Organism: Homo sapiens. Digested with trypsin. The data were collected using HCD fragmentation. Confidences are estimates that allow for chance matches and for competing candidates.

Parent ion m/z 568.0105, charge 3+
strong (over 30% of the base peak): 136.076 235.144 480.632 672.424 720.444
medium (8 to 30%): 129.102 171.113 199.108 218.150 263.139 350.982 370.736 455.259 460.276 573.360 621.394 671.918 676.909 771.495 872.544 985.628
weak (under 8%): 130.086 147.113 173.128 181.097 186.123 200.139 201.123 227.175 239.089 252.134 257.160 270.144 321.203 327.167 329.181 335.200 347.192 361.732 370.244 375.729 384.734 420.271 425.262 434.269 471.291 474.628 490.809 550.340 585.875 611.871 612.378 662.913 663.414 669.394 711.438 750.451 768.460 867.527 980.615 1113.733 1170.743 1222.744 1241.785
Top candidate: YVPTAGKLTVVILEAK, probability 99%
Modified residues: none; Calculated mass: 1701.0077 Da; Precursor error: +1.2 ppm; Source protein: Synaptotagmin-1 (SYT1, P21579); Precursor neutral mass: 1701.010 Da; Order taken from the database: Y1-V2, G6-K7
Matched peaks: y1-H2O at 129.102 | y1-NH3 at 130.086 | Y immonium at 136.076 | y1 at 147.113 | internal-PT-CO at 171.113 | internal-PT-H2O at 181.097 | internal-GK at 186.123 | internal-PT at 199.108 | y2-H2O at 200.139 | y2-NH3 at 201.123 | y2 at 218.150 | internal-IL at 227.175 | a2 at 235.144 | internal-PTA-H2O at 252.134 | internal-AGK at 257.160 | b2 at 263.139 | internal-PTA at 270.144 | internal-PTAG at 327.167 | y3-H2O at 329.181 | y3 at 347.192 | internal-AGKL at 370.244 | internal-PTAGK at 455.259 | y4 at 460.276 | y14+++ at 480.632 | y5 at 573.360 | y11++ at 585.875 | y12++ at 621.394 | y13-H2O++ at 662.913 | y13-H2O++ 13C at 663.414 | y13++ at 671.918 | y6 at 672.424 | y14-H2O++ at 711.438 | y14++ at 720.444 | y7 at 771.495 | y8 at 872.544 | y9 at 985.628 | y11 at 1170.743 | y12 at 1241.785